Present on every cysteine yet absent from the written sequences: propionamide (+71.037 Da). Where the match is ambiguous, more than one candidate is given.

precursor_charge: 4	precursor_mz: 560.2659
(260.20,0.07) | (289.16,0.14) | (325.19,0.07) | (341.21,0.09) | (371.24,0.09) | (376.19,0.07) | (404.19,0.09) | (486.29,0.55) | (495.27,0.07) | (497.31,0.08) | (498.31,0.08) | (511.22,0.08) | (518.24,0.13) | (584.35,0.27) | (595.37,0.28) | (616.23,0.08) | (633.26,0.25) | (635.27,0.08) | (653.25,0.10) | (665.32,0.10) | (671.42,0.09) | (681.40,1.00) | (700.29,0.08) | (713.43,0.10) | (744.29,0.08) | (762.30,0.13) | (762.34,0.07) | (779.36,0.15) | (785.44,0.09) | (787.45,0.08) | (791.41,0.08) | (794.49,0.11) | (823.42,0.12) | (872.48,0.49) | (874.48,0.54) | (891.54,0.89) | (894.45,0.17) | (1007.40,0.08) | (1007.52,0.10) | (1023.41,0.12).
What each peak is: 289.16 y2, 404.19 y3, 518.24 y4, 633.26 y5, 762.30 y6, 1023.41 y8, 616.23 y5-17, 744.29 y6-18
Best match: [Glu->pyro-Glu]-EIINVGHSFHVNFEDNDNR
Confidence in the match: 35%
Alternative assignments: none
Neutral mass: 2237.034 Da

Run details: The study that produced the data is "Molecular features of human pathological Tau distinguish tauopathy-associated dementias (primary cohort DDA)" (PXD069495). Derived from Homo sapiens. The sample: material: cerebral cortex; clinical group: chronic traumatic encephalopathy; extract: sarkosyl-insoluble fraction. Protein cleavage by trypsin. What were the spectra measured on? timsTOF Pro.